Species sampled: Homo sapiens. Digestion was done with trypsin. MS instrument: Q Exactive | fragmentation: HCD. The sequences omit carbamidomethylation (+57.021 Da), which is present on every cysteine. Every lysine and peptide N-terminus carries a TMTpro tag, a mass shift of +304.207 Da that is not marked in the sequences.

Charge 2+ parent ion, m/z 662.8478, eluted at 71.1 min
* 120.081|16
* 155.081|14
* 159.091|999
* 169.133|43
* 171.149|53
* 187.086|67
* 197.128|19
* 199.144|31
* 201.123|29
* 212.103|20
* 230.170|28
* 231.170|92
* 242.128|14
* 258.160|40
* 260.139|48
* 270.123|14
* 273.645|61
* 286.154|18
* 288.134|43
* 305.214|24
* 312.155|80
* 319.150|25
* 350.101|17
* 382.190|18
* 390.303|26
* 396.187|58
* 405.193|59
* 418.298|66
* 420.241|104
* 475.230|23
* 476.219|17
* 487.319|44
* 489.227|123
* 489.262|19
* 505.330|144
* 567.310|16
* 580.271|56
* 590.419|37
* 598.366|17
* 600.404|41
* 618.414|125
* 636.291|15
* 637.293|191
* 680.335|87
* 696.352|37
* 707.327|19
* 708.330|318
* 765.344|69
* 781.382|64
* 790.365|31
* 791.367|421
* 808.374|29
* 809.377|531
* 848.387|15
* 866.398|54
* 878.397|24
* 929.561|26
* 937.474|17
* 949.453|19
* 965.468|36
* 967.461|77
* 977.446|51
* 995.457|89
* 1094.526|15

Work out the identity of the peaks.
W immonium 159.091
internal VV-CO 171.149
internal VV 199.144
y2 231.170
internal WV-CO 258.160
internal TW-CO 260.139
internal TW-H2O 270.123
internal WV 286.154
internal TW 288.134
whole tag 305.214
b1 420.241
b2 580.271
b3 637.293
a4 680.335
b4 708.330
a5 781.382
b5-H2O 791.367
b5 809.377
a6 967.461
b6-H2O 977.446
b6 995.457
b7 1094.526

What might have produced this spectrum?
1. DCGATWVVL, probability 99%

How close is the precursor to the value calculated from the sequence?
We calculate m/z 662.8482, so the error is -0.5 ppm.

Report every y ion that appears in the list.
y2.